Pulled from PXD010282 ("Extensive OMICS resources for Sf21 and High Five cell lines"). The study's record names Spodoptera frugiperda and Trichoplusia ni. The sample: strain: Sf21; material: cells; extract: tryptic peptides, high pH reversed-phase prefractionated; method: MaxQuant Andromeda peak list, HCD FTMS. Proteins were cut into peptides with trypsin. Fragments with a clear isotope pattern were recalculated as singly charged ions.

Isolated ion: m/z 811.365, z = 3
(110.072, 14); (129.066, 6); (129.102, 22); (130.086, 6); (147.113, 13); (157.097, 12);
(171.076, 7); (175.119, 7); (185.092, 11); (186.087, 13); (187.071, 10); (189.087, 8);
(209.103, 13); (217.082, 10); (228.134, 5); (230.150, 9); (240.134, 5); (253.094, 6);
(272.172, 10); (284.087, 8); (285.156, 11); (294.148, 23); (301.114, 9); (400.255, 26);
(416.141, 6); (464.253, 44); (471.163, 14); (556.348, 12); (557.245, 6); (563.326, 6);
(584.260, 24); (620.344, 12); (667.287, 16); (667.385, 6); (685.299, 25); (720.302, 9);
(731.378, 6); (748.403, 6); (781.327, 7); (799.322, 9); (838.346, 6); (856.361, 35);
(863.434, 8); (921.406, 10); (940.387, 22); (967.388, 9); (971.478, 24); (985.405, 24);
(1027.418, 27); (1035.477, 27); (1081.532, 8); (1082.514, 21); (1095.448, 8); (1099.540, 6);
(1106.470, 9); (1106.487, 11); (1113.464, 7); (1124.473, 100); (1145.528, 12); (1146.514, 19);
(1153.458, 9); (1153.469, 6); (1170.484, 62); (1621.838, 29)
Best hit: HAM[+15.9949]DLTNGEQGVQGDDQGVGLM[+15.9949]K
Assignment confidence: 99%
Chemical formula: C97H158N30O39S2 | Theoretical neutral mass: 2431.0744 Da | Residues the ladder does not order: H1-A2, M3-D4, L5-T6, N7-G8, V12-Q13, G14-D15, G20-L21
Annotated peaks:
147.113: y1
294.148: y2
464.253: y4
563.326: y5
620.344: y6
748.403: y7
863.434: y8
1035.477: y10
209.103: b2
471.163: b4
685.299: b6
856.361: b8
985.405: b9
1113.464: b10
1170.484: b11
129.102: y1-H2O
130.086: y1-NH3
230.150: y2-CH4SO
400.255: y4-CH4SO
556.348: y6-CH4SO
731.378: y7-NH3
971.478: y10-CH4SO
1099.540: y11-CH4SO
1145.528: y11-H2O
1146.514: y11-NH3
667.287: b6-H2O
781.327: b7-H2O
838.346: b8-H2O
921.406: b9-CH4SO
967.388: b9-H2O
1095.448: b10-H2O
1106.487: b11-CH4SO
1153.458: b11-NH3
157.097: int(GV)
186.087: int(QG)
187.071: int(GE)
228.134: int(VQ)
285.156: int(QGV)
301.114: int(NGE)
416.141: int(QGDD)
110.072: imm(H)